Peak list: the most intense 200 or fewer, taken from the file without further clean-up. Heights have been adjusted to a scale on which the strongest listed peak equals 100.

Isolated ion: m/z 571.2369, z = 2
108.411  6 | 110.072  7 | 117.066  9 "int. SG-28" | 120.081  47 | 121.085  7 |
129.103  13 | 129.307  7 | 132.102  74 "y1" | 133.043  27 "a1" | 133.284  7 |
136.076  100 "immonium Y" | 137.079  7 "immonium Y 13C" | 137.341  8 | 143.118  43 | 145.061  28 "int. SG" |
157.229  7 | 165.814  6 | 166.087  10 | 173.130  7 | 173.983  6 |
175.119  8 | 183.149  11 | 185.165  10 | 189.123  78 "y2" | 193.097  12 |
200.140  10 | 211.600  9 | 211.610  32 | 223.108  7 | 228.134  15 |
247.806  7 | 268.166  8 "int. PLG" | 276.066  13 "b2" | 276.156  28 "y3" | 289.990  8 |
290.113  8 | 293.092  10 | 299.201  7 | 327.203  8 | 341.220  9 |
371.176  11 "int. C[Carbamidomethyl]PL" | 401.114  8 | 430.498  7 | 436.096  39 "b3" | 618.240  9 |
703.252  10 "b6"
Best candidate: C[Carbamidomethyl]DC[Carbamidomethyl]PLGYSGL (0.99)
Modified residues: carbamidomethylation on C1 and carbamidomethylation on C3 | Molecular formula: C47H72N12O17S2 | Precursor mass error: +1.1 ppm | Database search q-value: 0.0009 | Source protein: Laminin subunit alpha-2 (LAMA2, P24043) | Taxon: Homo sapiens | Residues the ladder does not order: C1-D2, P4-G6

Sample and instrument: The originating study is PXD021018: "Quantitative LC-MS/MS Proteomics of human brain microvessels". Taxon: Homo sapiens. Recorded for this sample: material: brain microvessels; extract: tryptic peptides (FASP). Digest: trypsin. Acquired on Q Exactive HF with HCD.